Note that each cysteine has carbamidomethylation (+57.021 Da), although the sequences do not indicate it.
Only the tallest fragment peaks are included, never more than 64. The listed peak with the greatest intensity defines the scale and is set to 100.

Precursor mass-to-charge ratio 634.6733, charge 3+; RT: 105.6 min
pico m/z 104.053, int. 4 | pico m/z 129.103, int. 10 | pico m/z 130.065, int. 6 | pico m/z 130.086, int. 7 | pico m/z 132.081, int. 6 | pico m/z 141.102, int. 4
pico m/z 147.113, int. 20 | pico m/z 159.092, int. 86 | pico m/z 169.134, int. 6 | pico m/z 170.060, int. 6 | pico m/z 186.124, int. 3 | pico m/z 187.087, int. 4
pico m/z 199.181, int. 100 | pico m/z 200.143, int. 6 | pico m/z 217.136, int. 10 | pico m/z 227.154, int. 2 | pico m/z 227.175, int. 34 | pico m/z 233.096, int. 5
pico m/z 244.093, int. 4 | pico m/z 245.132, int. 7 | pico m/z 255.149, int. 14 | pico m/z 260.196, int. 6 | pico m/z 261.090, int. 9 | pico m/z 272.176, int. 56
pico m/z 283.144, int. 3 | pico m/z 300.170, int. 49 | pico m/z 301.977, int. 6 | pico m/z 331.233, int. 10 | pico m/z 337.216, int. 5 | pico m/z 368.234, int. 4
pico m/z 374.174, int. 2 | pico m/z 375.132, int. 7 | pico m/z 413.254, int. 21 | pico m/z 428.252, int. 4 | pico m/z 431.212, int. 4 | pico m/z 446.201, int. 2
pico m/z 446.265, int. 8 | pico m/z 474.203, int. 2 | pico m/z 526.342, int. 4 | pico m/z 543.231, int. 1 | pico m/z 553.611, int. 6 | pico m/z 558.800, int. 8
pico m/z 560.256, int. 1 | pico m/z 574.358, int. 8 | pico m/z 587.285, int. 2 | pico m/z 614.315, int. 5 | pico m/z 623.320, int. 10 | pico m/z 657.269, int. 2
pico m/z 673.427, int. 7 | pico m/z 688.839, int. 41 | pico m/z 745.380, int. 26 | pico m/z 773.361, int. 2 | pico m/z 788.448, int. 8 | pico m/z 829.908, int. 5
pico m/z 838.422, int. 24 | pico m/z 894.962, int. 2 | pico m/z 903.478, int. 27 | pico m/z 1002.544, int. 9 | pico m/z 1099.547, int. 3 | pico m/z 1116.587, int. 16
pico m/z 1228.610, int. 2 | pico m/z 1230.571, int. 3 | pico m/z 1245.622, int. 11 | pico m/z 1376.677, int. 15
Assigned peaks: 104.053 [imm. M]; 129.103 [y1-H2O]; 130.086 [y1-NH3]; 147.113 [y1]; 159.092 [imm. W]; 199.181 [a2]; 217.136 [internal LM-CO]; 227.175 [b2]; 233.096 [internal ME-CO]; 244.093 [internal EN]; 245.132 [internal LM]; 260.196 [y2]; 261.090 [internal ME]; 272.176 [internal LW-CO]; 300.170 [internal LW]; 331.233 [y3]; 337.216 [y6++]; 374.174 [internal LME]; 375.132 [internal MEN]; 413.254 [b3]; 428.252 [y4-H2O]; 431.212 [internal WLM]; 446.265 [y4]; 474.203 [internal MENV]; 526.342 [b4]; 558.800 [y10++]; 560.256 [internal WLME]; 574.358 [y5]; 614.315 [y11-H2O++]; 623.320 [y11++]; 673.427 [y6]; 688.839 [y12++]; 745.380 [y13++]; 788.448 [y7]; 829.908 [y14-NH3++]; 838.422 [y14++]; 894.962 [y15++]; 903.478 [y8]; 1002.544 [y9]; 1099.547 [y10-NH3]; 1116.587 [y10]; 1228.610 [y11-NH3]; 1245.622 [y11]; 1376.677 [y12]
Best candidate: LLWLMENVDDVKDAIK
Confidence: near certain, 99%
Other possibilities: none found
Elemental formula: C86H140N20O26S
Calculated mass: 1900.9968 Da
Matched intensity: 89%
Bond coverage: 15 of 15
Precursor neutral mass: 1900.998 Da
Order not fixed by the main ion series: none

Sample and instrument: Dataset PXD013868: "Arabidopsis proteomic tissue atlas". The material is from Arabidopsis thaliana. Recorded for this sample: strain: Columbia-0; genotype: wild type. The proteins were cleaved with trypsin. Mass spectrometer: Q Exactive HF. Fragmentation method: HCD.